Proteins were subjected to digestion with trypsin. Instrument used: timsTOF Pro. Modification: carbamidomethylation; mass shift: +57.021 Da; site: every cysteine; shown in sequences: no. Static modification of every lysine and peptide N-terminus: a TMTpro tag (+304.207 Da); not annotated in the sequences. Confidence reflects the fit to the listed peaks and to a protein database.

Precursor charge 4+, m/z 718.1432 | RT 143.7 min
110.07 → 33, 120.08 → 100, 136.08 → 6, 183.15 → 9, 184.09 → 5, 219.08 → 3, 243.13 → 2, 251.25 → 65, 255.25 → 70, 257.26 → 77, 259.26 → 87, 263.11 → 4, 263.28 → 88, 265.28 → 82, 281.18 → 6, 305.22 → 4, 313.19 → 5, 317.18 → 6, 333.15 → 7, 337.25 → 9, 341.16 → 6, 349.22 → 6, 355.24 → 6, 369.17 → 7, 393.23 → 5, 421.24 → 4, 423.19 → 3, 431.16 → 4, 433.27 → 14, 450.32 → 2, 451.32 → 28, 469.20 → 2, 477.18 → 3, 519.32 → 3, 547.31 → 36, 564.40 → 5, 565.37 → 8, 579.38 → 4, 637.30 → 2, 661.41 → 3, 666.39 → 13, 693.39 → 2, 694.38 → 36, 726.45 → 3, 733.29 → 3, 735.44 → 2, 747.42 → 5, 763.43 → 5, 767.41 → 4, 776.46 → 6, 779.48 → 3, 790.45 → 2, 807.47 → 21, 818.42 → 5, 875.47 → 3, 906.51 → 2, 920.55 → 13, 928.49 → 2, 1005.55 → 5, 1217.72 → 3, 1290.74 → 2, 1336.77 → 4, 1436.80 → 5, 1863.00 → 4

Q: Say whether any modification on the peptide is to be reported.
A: No modification to report.

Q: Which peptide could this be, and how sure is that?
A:
* QNFLLFDMTTHPLTNNNIK | firm

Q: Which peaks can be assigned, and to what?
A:
110.07	immonium H
120.08	immonium F
433.27	b1
451.32	y1
519.32	a2
547.31	b2
564.40	y2
666.39	a3
694.38	b3
790.45	b4-NH3
807.47	b4
920.55	b5
1217.72	y8
1336.77	y9-H2O
1863.00	b13